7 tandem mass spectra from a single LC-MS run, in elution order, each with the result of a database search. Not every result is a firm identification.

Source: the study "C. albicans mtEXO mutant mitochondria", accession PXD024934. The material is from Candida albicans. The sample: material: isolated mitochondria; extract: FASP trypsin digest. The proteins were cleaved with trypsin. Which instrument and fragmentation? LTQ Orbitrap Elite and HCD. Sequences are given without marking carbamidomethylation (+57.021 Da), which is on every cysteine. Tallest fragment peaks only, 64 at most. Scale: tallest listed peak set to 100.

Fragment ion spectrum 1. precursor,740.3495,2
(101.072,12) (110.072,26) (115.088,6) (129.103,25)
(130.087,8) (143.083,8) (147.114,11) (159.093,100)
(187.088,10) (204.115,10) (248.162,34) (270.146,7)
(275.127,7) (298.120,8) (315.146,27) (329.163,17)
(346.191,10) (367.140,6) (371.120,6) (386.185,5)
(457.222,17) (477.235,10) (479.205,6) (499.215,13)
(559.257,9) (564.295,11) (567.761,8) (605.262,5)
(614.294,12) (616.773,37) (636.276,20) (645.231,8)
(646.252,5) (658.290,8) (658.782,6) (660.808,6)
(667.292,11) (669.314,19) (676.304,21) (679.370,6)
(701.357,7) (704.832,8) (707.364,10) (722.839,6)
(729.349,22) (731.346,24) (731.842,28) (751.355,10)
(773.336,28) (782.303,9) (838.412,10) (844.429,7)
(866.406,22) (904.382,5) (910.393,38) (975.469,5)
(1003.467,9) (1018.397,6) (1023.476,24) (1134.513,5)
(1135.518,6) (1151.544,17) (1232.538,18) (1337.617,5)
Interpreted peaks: no assignments
Possible identities: none found

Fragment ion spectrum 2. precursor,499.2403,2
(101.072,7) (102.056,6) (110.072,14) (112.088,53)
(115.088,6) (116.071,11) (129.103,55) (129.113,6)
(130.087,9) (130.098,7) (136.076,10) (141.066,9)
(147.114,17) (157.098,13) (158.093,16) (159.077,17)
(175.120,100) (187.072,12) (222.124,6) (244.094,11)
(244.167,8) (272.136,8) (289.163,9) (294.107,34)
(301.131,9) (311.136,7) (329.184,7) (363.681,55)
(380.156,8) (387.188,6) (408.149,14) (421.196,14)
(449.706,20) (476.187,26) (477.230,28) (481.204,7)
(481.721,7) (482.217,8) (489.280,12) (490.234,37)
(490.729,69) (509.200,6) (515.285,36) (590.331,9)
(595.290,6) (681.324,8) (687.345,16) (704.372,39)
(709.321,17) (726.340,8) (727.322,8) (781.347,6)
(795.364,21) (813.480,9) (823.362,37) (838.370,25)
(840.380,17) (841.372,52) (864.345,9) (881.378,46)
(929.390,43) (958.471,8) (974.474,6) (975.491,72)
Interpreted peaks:
175.120  y1
289.163  y2
489.280  y4
590.331  y5
704.372  y6
421.196  y7 2+
449.706  y8 2+
157.098  b2
294.107  b3
408.149  b4
509.200  b5
709.321  b7
823.362  b8
158.093  y1-NH3
272.136  y2-NH3
687.345  y6-NH3
881.378  y8-NH3
129.103  a2
380.156  a4
481.204  a5
681.324  a7
795.364  a8
490.234  parent-H2O 2+
490.729  parent-NH3 2+
329.184  NTL internal
112.088  imm. R-NH3
129.113  imm. R
Possible identities: {"VGDNTLSNR and a sodium ion in place of a proton (+21.982 Da), position not fixed by the fragments": "90%"}
Taxon: Candida albicans

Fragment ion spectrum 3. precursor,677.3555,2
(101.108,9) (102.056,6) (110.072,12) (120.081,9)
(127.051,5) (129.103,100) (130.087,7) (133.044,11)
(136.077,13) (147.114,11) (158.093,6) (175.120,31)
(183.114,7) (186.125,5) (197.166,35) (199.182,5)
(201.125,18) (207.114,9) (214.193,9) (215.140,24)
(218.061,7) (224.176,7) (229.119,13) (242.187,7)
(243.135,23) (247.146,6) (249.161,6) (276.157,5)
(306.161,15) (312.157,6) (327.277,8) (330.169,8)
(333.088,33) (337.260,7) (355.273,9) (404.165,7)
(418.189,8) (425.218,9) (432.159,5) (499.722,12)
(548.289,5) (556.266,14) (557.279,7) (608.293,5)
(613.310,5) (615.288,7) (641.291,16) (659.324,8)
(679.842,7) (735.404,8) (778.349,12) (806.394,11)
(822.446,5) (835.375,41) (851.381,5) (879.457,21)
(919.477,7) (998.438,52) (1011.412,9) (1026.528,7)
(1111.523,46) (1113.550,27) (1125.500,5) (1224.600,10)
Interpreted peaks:
175.120  y1
425.218  y3
641.291  y5
778.349  y6
835.375  y7
418.189  y7 2+
998.438  y8
499.722  y8 2+
1111.523  y9
556.266  y9 2+
1224.600  y10
242.187  b2
355.273  b3
158.093  y1-NH3
224.176  b2-H2O
337.260  b3-H2O
101.108  a1
214.193  a2
327.277  a3
102.056  imm. E
110.072  imm. H
136.077  imm. Y
Possible identities: {"KIIYGHSESYR selected as M+1": "99%"}
Molecular formula: C61H93N17O18
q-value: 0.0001
Taxon: Candida albicans
Residues whose order the peaks leave open: S7-E8, S9-Y10

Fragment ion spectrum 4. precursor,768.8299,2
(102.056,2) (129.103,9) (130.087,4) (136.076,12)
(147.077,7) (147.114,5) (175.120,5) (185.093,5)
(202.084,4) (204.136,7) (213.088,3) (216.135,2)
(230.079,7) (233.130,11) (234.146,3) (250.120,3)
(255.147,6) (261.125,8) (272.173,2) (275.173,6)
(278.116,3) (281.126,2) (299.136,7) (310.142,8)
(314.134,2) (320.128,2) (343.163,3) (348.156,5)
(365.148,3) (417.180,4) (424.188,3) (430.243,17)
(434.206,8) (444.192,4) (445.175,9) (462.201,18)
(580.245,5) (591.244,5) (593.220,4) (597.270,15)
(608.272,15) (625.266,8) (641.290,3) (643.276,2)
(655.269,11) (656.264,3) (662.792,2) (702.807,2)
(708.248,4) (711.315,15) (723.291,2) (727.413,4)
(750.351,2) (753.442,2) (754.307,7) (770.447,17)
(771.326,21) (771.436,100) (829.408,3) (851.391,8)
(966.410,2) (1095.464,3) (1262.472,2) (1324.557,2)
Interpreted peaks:
147.114  y1
204.136  y2
275.173  y3
829.408  y8
966.410  y9
1095.464  y10
1324.557  y12
662.792  y12 2+
711.315  y13 2+
213.088  b2
314.134  b3
708.248  b6
1262.472  b11
129.103  y1-H2O
130.087  y1-NH3
702.807  y13-NH3 2+
424.188  b4-H2O
185.093  a2
102.056  imm. E
Possible identities: {"DPTQEDPQEAEAGK, carrying a sodium ion in place of a proton (+21.982 Da) at an undetermined site": "40%"}

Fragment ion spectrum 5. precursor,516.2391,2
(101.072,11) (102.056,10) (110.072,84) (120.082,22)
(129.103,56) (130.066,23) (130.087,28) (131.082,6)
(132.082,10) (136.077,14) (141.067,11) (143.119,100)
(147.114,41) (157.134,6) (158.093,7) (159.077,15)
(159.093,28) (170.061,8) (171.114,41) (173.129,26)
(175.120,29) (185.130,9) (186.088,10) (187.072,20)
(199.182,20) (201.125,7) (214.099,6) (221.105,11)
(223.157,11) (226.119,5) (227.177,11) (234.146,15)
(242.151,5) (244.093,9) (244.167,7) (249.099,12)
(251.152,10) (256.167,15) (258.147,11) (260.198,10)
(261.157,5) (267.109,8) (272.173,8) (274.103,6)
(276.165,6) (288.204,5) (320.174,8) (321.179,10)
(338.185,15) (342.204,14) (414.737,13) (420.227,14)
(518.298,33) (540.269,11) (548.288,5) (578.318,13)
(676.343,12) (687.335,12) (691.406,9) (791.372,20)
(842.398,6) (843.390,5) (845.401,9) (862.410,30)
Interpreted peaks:
175.120  y1
540.269  y4
687.335  y5
845.401  y7
187.072  b2
244.093  b3
158.093  y1-NH3
159.077  a2
274.103  DGT internal
110.072  imm. H
120.082  imm. F
Possible identities: {"ADGTFNNHR": "65%"}

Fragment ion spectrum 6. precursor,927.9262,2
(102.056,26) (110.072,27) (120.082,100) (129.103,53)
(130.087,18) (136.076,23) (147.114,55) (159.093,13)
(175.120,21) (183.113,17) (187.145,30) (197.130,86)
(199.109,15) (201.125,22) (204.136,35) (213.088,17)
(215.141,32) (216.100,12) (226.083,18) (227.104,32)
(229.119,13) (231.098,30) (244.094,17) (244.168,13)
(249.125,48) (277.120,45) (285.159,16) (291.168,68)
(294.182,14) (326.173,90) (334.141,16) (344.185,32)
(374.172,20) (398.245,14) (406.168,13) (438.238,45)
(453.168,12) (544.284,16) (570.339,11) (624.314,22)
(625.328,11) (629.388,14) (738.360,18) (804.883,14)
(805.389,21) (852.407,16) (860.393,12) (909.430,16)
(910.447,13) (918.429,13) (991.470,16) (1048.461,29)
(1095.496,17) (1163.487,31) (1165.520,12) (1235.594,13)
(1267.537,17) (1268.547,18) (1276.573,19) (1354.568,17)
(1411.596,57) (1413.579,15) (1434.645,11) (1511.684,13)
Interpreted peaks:
147.114  y1
204.136  y2
291.168  y3
438.238  y4
624.314  y5
738.360  y6
852.407  y7
1095.496  y9
1267.537  y11
1354.568  y12
1411.596  y13
215.141  b2
344.185  b3
129.103  y1-H2O
130.087  y1-NH3
197.130  b2-H2O
326.173  b3-H2O
187.145  a2
918.429  parent-H2O 2+
201.125  EV-CO internal
213.088  TE-H2O internal
216.100  DQ-CO internal
229.119  EV internal
231.098  TE internal
244.094  DQ internal
102.056  imm. E
120.082  imm. F
159.093  imm. W
1268.547  y11 13C
Possible identities: {"ITEVGSGDDQNNWFSGK selected as M+1": "99%"}
Molecular formula: C79H116N22O30
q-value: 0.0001
Taxon: Candida albicans
Residues whose order the peaks leave open: I1-T2, G7-D8, D9-Q10

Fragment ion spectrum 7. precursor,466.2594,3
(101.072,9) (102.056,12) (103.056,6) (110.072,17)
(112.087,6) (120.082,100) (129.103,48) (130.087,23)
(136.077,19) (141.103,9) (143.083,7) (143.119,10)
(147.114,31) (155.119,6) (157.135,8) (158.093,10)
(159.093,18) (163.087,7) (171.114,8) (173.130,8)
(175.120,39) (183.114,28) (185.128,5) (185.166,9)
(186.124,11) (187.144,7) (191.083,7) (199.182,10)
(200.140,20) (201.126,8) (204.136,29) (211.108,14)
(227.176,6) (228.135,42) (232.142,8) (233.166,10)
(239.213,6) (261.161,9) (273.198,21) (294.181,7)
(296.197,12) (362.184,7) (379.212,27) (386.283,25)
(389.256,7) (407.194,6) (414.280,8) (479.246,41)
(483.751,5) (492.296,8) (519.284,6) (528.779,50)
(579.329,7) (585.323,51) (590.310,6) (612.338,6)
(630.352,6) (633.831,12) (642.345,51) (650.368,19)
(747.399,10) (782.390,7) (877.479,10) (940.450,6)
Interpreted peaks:
175.120  y1
232.142  y2
379.212  y3
492.296  y4
579.329  y5
650.368  y6
479.246  y9 2+
528.779  y10 2+
585.323  y11 2+
642.345  y12 2+
228.135  b2
747.399  b7
158.093  y1-NH3
362.184  y3-NH3
940.450  y9-NH3
633.831  y12-NH3 2+
211.108  b2-NH3
200.140  a2
143.119  GL-CO internal
171.114  GL internal
173.130  SL-CO internal
183.114  SL-H2O internal
201.126  SL internal
233.166  LF-CO internal
261.161  LF internal
407.194  VGLD[Cation:Na] internal
112.087  imm. R-NH3
120.082  imm. F
Possible identities: {"LNIVGLDASLFGR with a sodium ion in place of a proton (+21.982 Da); the site is not settled": "90%"}
Taxon: Candida albicans